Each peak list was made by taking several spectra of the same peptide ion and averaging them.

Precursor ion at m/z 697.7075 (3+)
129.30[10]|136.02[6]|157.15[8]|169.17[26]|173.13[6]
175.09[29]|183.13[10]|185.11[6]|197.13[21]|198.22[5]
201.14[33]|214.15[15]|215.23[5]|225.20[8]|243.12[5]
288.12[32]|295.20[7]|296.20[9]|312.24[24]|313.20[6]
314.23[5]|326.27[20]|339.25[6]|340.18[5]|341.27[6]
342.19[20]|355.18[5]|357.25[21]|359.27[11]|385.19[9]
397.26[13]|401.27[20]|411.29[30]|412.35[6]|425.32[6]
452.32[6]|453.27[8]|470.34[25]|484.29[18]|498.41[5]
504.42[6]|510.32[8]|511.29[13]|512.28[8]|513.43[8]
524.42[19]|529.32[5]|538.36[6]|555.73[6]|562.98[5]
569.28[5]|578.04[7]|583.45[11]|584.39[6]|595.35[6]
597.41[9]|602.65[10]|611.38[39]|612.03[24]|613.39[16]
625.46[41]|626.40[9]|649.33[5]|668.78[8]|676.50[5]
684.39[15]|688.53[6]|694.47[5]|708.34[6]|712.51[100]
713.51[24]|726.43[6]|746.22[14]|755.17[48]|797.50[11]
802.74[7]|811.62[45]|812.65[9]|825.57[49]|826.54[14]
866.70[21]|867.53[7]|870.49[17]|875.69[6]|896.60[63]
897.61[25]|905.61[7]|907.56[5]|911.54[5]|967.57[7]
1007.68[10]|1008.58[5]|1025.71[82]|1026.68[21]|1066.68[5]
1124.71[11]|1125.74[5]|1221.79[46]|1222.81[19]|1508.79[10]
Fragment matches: y6 (712.51), y9 (1025.71), y8 (896.60), y7 (825.57), y14²⁺ (755.17), y11 (1221.79), y15²⁺ (811.62), y5 (625.46), y11²⁺ (611.38), a2 (201.14), y3 (411.29), y1 (175.09), b4 (470.34), y8+i (897.61), y6+i (713.51), y2 (312.24), y16-H2O²⁺ (866.70), y9+i (1026.68), b3 (342.19), y11+i (1222.81), y4 (524.42), b9²⁺ (484.29), b8 (870.49), y7+i (826.54), b5 (583.45), y10 (1124.71), y11-H2O²⁺ (602.65), y14 (1508.79), y9-H2O (1007.68), y5+i (626.40), b4-NH3 (453.27), y9²⁺ (513.43), y2-NH3 (295.20), b9 (967.57), y13-H2O²⁺ (688.53), b4-H2O (452.32), y3+i (412.35), y16²⁺ (875.69), y10+i (1125.74), y6-H2O (694.47), b10 (1066.68), y10²⁺ (562.98)
Peptide candidates: {"LDIQIN(+0.98)GDPVEALSTIVHR": "secure"}
Modified residues: deamidation on N6 | Elemental formula: C91H151N25O31 | Intensity explained: 64% | Cleavages seen: 14 of 18 | Residues the ladder does not order: L1-I3, N6-D8

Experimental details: Organism(s): Zea mays. Frag. method: HCD. Expect fragment mass errors of up to 0.5 m/z.